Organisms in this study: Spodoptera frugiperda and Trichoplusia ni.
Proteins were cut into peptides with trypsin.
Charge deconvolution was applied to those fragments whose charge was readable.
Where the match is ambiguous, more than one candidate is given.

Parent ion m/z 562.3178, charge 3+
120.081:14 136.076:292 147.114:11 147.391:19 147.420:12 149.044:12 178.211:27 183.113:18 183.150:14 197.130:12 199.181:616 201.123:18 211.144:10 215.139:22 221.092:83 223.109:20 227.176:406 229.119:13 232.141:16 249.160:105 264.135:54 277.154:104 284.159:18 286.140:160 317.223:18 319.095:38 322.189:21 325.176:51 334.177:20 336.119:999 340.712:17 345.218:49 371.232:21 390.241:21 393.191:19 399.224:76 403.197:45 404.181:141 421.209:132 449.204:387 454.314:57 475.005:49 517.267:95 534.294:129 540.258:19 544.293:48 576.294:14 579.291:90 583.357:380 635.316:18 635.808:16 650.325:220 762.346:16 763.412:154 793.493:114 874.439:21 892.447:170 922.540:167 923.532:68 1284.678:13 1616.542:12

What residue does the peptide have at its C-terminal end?
R, that is, arginine.

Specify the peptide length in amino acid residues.
Number of residues: 14.

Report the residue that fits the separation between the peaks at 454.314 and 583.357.
The gap is 129.043, which matches glutamate (E), residue mass 129.043.

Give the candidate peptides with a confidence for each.
* RVVVEPLELAQEFR (0.99)

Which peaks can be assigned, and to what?
| m/z | ion |
|---|---|
| 583.357 | b5 |
| 650.325 | y5 |
| 892.447 | y7 |
| 922.540 | b8 |
| 763.412 | y6 |
| 793.493 | b7 |
| 579.291 | y4 |
| 454.314 | b4 |
| 322.189 | y2 |
| 874.439 | y7-H2O |
| 340.712 | b6²⁺ |
| 120.081 | b2-NH3²⁺ |

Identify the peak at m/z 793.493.
Ion b7 is the peak at m/z 793.493: the first 7 residues (RVVVEPL), charge 1+.

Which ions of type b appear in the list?
b4, b5, b6, b7 and b8.

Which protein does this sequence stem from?
NADH dehydrogenase [ubiquinone] iron-sulfur protein 3, mitochondrial (LOC126910849, A0A2H1WEN3, Spodoptera frugiperda), residues 219 to 232 (other genes whose proteins hold it: 1).

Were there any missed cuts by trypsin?
1, on the C-terminal side of R1.